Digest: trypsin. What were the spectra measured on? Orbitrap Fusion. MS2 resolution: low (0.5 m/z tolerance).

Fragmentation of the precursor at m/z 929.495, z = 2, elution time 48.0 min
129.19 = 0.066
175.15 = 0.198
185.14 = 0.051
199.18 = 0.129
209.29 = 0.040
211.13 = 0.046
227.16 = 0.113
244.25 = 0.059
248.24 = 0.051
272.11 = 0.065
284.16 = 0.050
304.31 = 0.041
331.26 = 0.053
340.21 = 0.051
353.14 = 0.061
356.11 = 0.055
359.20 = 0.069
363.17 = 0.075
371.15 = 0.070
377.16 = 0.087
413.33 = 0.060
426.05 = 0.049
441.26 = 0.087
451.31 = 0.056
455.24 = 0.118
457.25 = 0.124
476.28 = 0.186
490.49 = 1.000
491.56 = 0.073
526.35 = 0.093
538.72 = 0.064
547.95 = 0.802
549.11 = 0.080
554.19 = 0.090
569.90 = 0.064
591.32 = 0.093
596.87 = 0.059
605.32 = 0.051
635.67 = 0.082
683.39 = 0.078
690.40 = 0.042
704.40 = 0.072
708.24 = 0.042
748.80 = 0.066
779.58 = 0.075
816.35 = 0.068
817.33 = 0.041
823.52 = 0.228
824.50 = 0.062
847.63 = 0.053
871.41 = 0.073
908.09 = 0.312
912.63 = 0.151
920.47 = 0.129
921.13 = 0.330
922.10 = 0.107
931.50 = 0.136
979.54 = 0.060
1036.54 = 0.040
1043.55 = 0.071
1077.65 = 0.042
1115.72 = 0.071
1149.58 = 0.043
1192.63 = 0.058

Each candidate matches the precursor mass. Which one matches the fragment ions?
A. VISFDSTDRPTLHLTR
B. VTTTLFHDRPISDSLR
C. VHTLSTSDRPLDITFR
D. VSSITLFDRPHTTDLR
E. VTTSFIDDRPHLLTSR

E

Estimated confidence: 0.99
Peak assignments: 175.15 y1, 244.25 y2-H2O, 284.16 b3-H2O, 363.17 y3, 371.15 b4-H2O, 476.28 y4, 490.49 y8++, 547.95 y9++, 605.32 y10++, 635.67 b11++, 823.52 y7, 824.50 y7 13C, 920.47 p-H2O++, 979.54 y8, 1077.65 y9-NH3, 1192.63 y10-NH3